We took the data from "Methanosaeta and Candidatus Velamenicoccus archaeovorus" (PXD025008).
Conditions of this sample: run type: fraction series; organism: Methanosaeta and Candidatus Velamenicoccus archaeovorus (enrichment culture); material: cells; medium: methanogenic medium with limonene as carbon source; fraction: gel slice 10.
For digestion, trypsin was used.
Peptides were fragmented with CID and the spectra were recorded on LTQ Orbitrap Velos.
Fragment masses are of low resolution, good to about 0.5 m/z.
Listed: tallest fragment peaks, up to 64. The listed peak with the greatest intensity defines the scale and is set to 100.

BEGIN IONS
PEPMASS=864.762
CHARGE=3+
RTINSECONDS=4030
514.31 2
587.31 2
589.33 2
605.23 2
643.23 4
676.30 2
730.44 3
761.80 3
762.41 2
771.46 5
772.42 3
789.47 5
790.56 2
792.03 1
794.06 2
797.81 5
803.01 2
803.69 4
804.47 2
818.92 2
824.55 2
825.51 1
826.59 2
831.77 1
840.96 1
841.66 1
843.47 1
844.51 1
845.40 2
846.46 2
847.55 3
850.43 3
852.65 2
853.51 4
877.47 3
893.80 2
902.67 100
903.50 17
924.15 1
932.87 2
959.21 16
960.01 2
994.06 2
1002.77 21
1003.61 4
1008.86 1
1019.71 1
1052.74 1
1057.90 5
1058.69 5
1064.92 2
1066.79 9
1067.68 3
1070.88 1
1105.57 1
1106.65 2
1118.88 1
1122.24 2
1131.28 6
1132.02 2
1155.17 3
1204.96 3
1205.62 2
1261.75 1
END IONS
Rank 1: AIFEQSIPAINFGVSDVHAEYER
Match confidence: very strong, 99%
PTMs: none
Monoisotopic mass: 2591.2656 Da
Cleavages seen: 5 of 22
Observed mass: 2591.264 Da
Order not fixed by the main ion series: A1-F3, P8-R23
Annotation: 902.67: y16(2+), 959.21: y17(2+) +I, 1002.77: y18(2+) +S, 1066.79: y19(2+) +Q, 1131.28: y20(2+) +E, 676.30: b6, 789.47: b7 +I, 771.46: b7-H2O, 790.56: b7 iso1